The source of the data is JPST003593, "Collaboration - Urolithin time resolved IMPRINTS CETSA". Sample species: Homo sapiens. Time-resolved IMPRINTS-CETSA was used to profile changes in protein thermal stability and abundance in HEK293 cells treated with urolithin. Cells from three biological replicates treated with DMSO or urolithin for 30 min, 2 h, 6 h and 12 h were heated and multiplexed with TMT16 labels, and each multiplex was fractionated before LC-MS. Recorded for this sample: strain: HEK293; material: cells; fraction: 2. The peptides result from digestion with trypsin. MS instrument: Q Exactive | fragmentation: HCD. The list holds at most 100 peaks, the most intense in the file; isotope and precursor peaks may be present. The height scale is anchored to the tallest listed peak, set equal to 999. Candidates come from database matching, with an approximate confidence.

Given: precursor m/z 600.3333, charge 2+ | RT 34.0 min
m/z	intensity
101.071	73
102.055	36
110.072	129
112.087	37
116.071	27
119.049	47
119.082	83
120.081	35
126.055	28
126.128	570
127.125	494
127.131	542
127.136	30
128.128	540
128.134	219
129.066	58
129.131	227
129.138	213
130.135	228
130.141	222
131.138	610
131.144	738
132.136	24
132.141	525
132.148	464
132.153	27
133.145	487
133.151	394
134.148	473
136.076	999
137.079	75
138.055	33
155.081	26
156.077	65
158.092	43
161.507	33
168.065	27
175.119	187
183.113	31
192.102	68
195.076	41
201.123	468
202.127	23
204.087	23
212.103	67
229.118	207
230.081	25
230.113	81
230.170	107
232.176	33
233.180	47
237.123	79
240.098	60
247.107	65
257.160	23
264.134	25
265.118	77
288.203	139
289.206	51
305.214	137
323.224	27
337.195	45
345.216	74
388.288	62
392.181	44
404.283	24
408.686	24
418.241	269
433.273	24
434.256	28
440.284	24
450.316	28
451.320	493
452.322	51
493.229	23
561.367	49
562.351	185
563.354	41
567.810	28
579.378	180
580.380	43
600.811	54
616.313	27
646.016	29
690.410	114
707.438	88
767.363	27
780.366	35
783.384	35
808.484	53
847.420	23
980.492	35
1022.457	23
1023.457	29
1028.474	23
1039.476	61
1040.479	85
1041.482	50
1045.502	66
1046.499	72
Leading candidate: DLYTQQK(tmtpro)
ID confidence: very strong, 98%
Elemental formula: C47[13C]7H87N11[15N]2O17 | Precursor error: +0.2 ppm | Matched intensity: 79% | Backbone bonds with an ion: 5 of 6 | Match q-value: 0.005 | From protein: Protein LZIC (LZIC, Q8WZA0) | Organism: Homo sapiens | Order not fixed by the main ion series: D1-L2
Labelled peaks: imm Q = 101.071, tag reporter = 126.128, tag reporter = 127.125, tag reporter = 127.131, tag reporter = 127.136, tag reporter = 128.128, tag reporter = 128.134, tag reporter = 129.131, tag reporter = 129.138, tag reporter = 130.135, tag reporter = 130.141, tag reporter = 131.138, tag reporter = 131.144, tag reporter = 132.136, tag reporter = 132.141, tag reporter = 132.148, tag reporter = 132.153, tag reporter = 133.145, tag reporter = 133.151, tag reporter = 134.148, imm Y = 136.076, imm Y isotope = 137.079, a2 = 201.123, a2 isotope = 202.127, TQ-H2O internal = 212.103, b2 = 229.118, TQ internal = 230.113, YT-CO internal = 237.123, YT-H2O internal = 247.107, YT internal = 265.118, tag ion = 305.214, b3 = 392.181, y1 = 451.320, y1 isotope = 452.322, b4 = 493.229, y2-H2O = 561.367, y2-NH3 = 562.351, y2-NH3 isotope = 563.354, y2 = 579.378, y2 isotope = 580.380, y3-NH3 = 690.410, y3 = 707.438, y4 = 808.484